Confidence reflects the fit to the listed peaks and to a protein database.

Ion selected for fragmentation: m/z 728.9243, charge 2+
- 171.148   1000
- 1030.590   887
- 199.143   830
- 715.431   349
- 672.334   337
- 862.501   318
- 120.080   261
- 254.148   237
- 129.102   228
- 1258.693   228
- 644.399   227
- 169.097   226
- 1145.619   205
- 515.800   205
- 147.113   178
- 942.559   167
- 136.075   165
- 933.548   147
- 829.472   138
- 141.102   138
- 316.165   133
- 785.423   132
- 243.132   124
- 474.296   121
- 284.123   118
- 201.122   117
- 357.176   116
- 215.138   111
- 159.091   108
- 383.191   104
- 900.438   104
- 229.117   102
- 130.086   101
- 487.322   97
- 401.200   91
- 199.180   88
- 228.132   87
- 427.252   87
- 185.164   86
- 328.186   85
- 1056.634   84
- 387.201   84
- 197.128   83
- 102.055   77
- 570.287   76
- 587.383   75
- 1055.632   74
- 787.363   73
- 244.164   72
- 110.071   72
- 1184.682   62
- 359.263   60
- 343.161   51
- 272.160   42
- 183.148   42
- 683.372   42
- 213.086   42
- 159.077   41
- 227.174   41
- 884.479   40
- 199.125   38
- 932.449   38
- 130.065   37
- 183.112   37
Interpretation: VVLDPAFAGLDIVK (very strong)
Modified residues: none
Calculated monoisotopic mass: 1455.8337 Da
Precursor error: +0.2 ppm
Share of listed intensity explained: 67%
Bond coverage: 11 of 13
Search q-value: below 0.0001
Order not fixed by the main ion series: I12-V13
Matched peaks: 120.080 imm. F, 129.102 y1-H2O, 130.086 y1-NH3, 141.102 int PA-CO, 147.113 y1, 169.097 int PA, 171.148 a2, 199.143 b2, 201.122 int LD-CO, 213.086 int DP, 229.117 int LD, 284.123 int DPA, 316.165 int PAF, 328.186 int VLD, 357.176 int AGLD, 359.263 y3, 387.201 int PAFA, 427.252 b4, 474.296 y4, 515.800 y10^2, 587.383 y5, 644.399 y6, 715.431 y7, 862.501 y8, 933.548 y9, 1030.590 y10, 1145.619 y11, 1258.693 y12

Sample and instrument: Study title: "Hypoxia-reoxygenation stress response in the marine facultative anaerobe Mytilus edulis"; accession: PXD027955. The analysed material came from Mytilus edulis. Sample conditions: material: digestive gland mitochondria; extract: phosphoprotein enrichment; treatment: hypoxia-reoxygenation (10 min anoxia, 15 min reoxygenation). Protein cleavage by trypsin. The instrument was Q Exactive.